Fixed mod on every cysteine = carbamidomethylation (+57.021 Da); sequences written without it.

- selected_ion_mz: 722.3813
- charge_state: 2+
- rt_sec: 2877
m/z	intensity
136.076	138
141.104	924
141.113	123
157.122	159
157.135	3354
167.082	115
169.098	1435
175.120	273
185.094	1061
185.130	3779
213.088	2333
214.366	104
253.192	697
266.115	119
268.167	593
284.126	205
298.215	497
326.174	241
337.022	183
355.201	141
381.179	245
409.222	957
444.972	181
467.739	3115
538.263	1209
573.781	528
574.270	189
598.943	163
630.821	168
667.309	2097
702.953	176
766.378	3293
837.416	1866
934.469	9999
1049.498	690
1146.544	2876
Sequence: ALLPDPAVEESFR
Match confidence: 0.99
Alternatives: none found
Molecular formula: C65H102N16O21 | Backbone bonds with an ion: 10 of 12 | From protein: CREB-regulated transcription coactivator 2 (CRTC2, Q53ET0) | Position in protein: 676-688 | Taxon: Homo sapiens | Residues whose order the peaks leave open: A1-L2, S11-F12
Fragment ions:
  141.104 PA-CO internal
  157.135 a2+
  169.098 PA internal
  175.120 y1+
  185.094 PD-CO internal
  185.130 b2+
  213.088 PD internal
  268.167 PAV internal
  284.126 DPA internal
  298.215 b3+
  326.174 LPD internal
  381.179 PDPA internal
  409.222 y3+
  467.739 y8++
  538.263 y4+
  573.781 y10++
  667.309 y5+
  766.378 y6+
  837.416 y7+
  934.469 y8+
  1049.498 y9+
  1146.544 y10+

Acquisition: Sample organism: Homo sapiens. The spectra were recorded with HCD fragmentation.